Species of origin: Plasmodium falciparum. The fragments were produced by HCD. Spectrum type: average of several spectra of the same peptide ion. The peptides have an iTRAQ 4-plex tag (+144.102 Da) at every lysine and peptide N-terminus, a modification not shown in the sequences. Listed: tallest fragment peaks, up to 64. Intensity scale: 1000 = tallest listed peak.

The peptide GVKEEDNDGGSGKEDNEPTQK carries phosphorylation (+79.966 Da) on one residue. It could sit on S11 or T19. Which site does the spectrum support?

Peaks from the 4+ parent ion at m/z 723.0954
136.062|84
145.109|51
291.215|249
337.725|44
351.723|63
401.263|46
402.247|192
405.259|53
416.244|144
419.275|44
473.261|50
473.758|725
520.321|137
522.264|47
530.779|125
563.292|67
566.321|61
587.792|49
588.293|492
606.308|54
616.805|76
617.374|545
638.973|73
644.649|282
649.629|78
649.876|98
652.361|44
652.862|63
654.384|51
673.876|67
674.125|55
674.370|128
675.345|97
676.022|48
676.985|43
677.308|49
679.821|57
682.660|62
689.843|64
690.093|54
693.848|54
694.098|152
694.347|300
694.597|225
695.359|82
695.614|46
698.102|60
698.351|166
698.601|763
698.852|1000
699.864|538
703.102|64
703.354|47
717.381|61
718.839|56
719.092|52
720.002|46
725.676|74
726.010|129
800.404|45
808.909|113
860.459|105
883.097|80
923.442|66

The modification lies on S11, hence GVKEEDNDGGS(ph)GKEDNEPTQK. Agreement with y3 at 520.321, y4 at 617.374 and y6 at 860.459 is found for S11 but not for T19.

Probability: 99%
Peak identities: 698.85 is precursor-H3PO4^4+ 13C; 698.60 is precursor-H3PO4^4+; 473.76 is b6^2+; 617.37 is y4; 588.29 is b8^2+; 291.22 is y1; 402.25 is y2-NH3; 416.24 is b5^2+; 520.32 is y3; 530.78 is b7^2+; 808.91 is y13-H3PO4^2+; 860.46 is y6; 616.81 is b9^2+; 923.44 is y15-H3PO4^2+; 351.72 is b4^2+; 717.38 is y10^2+; 679.82 is b11-H3PO4^2+; 718.84 is precursor-NH3^4+; 719.09 is precursor-NH3^4+ 13C; 145.11 is whole tag; 677.31 is b15^3+; 522.26 is b7-NH3^2+; 401.26 is y2-H2O; 419.28 is y2